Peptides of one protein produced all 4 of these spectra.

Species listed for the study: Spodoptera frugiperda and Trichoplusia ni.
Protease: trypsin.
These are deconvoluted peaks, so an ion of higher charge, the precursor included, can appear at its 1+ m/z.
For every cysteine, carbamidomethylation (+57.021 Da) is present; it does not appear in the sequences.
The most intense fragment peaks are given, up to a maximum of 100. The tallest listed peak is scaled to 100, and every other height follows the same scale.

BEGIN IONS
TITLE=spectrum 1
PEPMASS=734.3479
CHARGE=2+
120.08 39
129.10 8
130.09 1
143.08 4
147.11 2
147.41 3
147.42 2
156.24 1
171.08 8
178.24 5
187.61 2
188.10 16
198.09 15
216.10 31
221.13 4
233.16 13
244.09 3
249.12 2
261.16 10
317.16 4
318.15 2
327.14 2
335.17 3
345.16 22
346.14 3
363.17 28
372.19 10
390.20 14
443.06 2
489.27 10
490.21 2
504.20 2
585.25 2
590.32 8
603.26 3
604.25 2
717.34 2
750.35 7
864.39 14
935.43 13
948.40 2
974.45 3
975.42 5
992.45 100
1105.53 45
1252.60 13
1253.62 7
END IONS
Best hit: NTFIGANCTVENK
ID confidence: near certain
Identified fragments:
m/z 992.45: y9
m/z 1105.53: y10
m/z 120.08: imm(F)
m/z 216.10: b2
m/z 363.17: b3
m/z 345.16: b3-H2O
m/z 188.10: a2
m/z 198.09: b2-H2O
m/z 864.39: y7
m/z 390.20: y3
m/z 935.43: y8
m/z 1252.60: y11
m/z 261.16: y2
m/z 372.19: y3-H2O
m/z 489.27: y4
m/z 590.32: y5
m/z 129.10: y1-H2O
m/z 750.35: y6
m/z 975.42: y9-NH3
m/z 221.13: int TF-CO
m/z 335.17: a3
m/z 346.14: b3-NH3
m/z 974.45: y9-H2O
m/z 244.09: int EN
m/z 147.11: y1
m/z 249.12: int TF
m/z 130.09: y1-NH3

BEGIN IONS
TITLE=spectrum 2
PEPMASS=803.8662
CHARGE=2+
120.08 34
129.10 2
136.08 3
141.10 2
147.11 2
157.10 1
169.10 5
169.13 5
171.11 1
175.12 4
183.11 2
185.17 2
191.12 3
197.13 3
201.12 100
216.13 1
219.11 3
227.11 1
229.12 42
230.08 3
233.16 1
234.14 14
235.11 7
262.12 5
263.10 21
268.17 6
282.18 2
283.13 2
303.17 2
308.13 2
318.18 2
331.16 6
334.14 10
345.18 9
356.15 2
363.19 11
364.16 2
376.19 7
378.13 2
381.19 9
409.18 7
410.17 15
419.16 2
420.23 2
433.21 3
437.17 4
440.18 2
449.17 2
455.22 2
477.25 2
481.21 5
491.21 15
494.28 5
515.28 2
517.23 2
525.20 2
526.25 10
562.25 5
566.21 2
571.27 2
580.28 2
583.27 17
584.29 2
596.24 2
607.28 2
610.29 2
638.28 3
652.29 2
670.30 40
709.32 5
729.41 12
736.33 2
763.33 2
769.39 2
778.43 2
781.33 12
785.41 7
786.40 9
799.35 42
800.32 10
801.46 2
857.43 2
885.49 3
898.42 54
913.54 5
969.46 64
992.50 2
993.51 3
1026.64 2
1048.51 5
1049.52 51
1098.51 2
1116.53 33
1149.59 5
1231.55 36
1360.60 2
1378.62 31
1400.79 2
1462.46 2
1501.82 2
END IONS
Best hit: DIFDFAVESGYESK
ID confidence: near certain
Identified fragments:
m/z 201.12: a2
m/z 969.46: y9
m/z 898.42: y8
m/z 799.35: y7
m/z 229.12: b2
m/z 670.30: y6
m/z 1231.55: y11
m/z 120.08: imm(F)
m/z 1116.53: y10
m/z 1378.62: y12
m/z 263.10: int FD
m/z 583.27: y5
m/z 491.21: b4
m/z 410.17: int FDF
m/z 234.14: y2
m/z 781.33: y7-H2O
m/z 363.19: y3
m/z 334.14: int DFA
m/z 526.25: y4
m/z 345.18: y3-H2O
m/z 235.11: int FD-CO
m/z 376.19: b3
m/z 481.21: int FDFA
m/z 709.32: b6
m/z 437.17: int ESGY
m/z 433.21: int DFAV
m/z 219.11: int FA
m/z 191.12: int FA-CO
m/z 638.28: b5
m/z 136.08: imm(Y)
m/z 607.28: y11-H2O^2+
m/z 129.10: y1-H2O
m/z 147.11: y1
m/z 1098.51: y10-H2O
m/z 318.18: int FAV
m/z 652.29: y6-H2O
m/z 610.29: a5
m/z 1360.60: y12-H2O
m/z 308.13: int SGY
m/z 216.13: y2-H2O
m/z 171.11: int AV

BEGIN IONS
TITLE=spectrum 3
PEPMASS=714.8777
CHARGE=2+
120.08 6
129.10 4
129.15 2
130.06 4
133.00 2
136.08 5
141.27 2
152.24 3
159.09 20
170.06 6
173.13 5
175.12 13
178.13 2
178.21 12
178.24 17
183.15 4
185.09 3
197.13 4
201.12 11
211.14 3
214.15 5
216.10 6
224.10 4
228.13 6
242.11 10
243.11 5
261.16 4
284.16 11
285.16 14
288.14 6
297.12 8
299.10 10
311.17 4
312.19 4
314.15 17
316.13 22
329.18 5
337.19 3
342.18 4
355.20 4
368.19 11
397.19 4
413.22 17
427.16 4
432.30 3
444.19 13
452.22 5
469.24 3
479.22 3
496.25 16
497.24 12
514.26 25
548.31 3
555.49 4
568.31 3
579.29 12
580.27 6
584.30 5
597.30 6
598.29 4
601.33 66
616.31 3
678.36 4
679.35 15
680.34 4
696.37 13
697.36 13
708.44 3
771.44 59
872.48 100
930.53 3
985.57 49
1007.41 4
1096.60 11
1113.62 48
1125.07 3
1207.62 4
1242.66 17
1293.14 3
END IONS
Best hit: WEQLTGLPLTDR
ID confidence: near certain
Identified fragments:
m/z 872.48: y8
m/z 601.33: y5
m/z 771.44: y7
m/z 985.57: y9
m/z 1113.62: y10
m/z 316.13: b2
m/z 159.09: imm(W)
m/z 1242.66: y11
m/z 175.12: y1
m/z 444.19: b3
m/z 1096.60: y10-NH3
m/z 288.14: a2
m/z 584.30: y5-NH3
m/z 427.16: b3-NH3
m/z 312.19: int PLT
m/z 183.15: int LP-CO
m/z 548.31: y10-H2O^2+
m/z 211.14: int LP

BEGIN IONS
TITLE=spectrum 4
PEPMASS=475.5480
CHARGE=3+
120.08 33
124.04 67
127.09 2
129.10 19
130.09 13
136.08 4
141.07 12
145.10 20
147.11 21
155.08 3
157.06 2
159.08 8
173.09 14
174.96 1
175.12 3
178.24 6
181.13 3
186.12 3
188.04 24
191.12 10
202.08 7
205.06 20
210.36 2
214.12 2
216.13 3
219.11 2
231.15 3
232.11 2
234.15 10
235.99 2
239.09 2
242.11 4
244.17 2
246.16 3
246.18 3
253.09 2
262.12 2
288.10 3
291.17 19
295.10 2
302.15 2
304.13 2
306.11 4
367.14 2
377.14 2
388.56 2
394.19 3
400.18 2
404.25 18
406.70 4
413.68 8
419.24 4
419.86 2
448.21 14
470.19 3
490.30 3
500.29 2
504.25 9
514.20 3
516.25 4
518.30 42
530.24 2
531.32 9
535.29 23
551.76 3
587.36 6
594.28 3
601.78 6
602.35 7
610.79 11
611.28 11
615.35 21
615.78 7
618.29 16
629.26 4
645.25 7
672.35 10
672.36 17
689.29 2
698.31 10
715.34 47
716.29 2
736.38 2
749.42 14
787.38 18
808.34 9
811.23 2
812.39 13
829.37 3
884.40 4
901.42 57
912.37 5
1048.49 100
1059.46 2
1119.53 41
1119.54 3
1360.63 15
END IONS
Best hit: GM[Oxidation]TAFNDHMLGSK
ID confidence: near certain
Identified fragments:
m/z 1048.49: y9
m/z 901.42: y8
m/z 1119.53: y10
m/z 120.08: imm(F)
m/z 535.29: y5
m/z 147.11: y1
m/z 205.06: b2
m/z 145.10: int TA-CO
m/z 291.17: y3
m/z 129.10: y1-H2O
m/z 404.25: y4
m/z 787.38: y7
m/z 173.09: int TA
m/z 130.09: y1-NH3
m/z 141.07: b2-CH4SO
m/z 610.79: y11^2+
m/z 672.35: y6
m/z 234.15: y2
m/z 191.12: int AF-CO
m/z 601.78: y11-H2O^2+
m/z 306.11: b3
m/z 884.40: y8-NH3
m/z 242.11: b3-CH4SO
m/z 288.10: b3-H2O
m/z 514.20: int FNDH
m/z 155.08: int TA-H2O
m/z 216.13: y2-H2O
m/z 551.76: y10-NH3^2+
m/z 394.19: y7^2+
m/z 367.14: int NDH
m/z 253.09: int DH
m/z 689.29: b7-CH4SO
m/z 262.12: int FN
m/z 219.11: int AF

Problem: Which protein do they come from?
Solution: Translation initiation factor eIF2B subunit gamma (LOC113502516, A0A7E5WIE9, Trichoplusia ni).

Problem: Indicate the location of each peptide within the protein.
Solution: DIFDFAVESGYESK (265-278), GMTAFNDHMLGSK (281-293), WEQLTGLPLTDR (334-345), NTFIGANCTVENK (377-389).

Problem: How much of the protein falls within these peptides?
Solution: They account for 52 of the protein's 459 residues (11%).